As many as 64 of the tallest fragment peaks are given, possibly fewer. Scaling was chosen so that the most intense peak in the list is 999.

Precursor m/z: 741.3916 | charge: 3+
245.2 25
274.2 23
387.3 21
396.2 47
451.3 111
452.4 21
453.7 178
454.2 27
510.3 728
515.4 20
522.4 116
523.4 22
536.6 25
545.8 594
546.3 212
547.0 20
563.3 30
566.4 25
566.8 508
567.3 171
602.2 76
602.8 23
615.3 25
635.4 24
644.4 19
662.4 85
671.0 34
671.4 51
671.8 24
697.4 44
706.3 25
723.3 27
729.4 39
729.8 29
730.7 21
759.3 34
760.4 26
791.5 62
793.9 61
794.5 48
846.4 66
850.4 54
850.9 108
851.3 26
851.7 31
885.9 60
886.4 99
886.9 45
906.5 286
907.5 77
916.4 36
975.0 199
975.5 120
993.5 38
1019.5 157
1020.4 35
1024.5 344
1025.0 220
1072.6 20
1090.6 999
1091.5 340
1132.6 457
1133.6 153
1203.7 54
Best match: [+304.2071]-GGGSVEDLLPFSDEQLVR
Confidence: secure, 99%
Mods: a TMTpro tag on the N-terminus
Formula: C91[13C]7H157N23[15N]2O33
Precursor mass error: -1.0 ppm
Matched intensity: 72%
Backbone bonds with an ion: 13 of 17
From protein: Exodeoxyribonuclease 7 large subunit (xseA, A0A291QFH6)
Protein positions: 209-226
Species: Streptomyces formicae
Precursor neutral mass: 2221.153 Da
Stretches of unproven order: G1-S4, D13-E14
Labelled peaks: y2 at 274.2, y3 at 387.3, y4 at 515.4, y6 at 759.3, y7 at 846.4, y8 at 993.5, y9 at 1090.6, y9 2+ at 545.8, y10 at 1203.7, y10 2+ at 602.2, b4 at 563.3, b5 at 662.4, b6 at 791.5, b7 at 906.5, b7 2+ at 453.7, b8 at 1019.5, b8 2+ at 510.3, b9 at 1132.6, b9 2+ at 566.8, b16 2+ at 975.0, b17 2+ at 1024.5, y9-H2O at 1072.6, b7 M+1 at 907.5, b8 M+1 at 1020.4, y9 M+1 at 1091.5, b9 M+1 at 1133.6

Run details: Organism: Streptomyces formicae. The sample: material: whole-cell biomass; medium: SFM agar; time: 5 days growth. Proteins were subjected to digestion with trypsin. The fragmentation method was CID, and the measurements were made on Orbitrap Eclipse. MS2 resolution: low (0.5 m/z tolerance).